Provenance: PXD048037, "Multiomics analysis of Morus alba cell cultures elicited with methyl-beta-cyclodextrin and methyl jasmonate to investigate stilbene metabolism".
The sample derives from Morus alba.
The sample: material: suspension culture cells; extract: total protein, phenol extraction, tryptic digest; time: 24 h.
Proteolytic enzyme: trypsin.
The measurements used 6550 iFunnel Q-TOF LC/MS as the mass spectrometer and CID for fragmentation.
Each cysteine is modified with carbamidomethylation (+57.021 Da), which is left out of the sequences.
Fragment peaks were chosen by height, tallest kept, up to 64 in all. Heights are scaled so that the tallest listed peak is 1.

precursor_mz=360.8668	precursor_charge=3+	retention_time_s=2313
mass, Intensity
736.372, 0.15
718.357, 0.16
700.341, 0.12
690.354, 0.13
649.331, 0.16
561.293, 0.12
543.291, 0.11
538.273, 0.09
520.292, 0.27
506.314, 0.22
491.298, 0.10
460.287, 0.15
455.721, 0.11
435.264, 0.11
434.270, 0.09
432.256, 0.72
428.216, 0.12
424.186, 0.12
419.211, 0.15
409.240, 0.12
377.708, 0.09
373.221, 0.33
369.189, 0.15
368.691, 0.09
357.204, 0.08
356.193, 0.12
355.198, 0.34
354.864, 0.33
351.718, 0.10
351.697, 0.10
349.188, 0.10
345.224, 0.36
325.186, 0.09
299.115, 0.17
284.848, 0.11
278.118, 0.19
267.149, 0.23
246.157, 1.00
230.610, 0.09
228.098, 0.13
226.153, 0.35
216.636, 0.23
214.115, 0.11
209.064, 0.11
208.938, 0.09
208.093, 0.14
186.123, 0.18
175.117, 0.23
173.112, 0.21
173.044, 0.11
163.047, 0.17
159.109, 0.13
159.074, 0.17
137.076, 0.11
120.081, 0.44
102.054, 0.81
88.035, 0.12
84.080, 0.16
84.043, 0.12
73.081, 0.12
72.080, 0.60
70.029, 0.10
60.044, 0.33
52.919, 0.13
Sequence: KDIYESGLR
Confidence in the match: moderate, 75%
Other possibilities: something else, very low, 25%
Observed mass: 1079.579 Da
What each peak is: 175.117 (y1+), 345.224 (y3+), 432.256 (y4+), 216.636 (y4++), 561.293 (y5+), 649.331 (b5+), 543.291 (y5-H2O+), 354.864 (parent-H2O+++), 60.044 (immonium S), 84.080 (immonium K-NH3), 102.054 (immonium E), 355.198 (parent-H2O+++ 13C)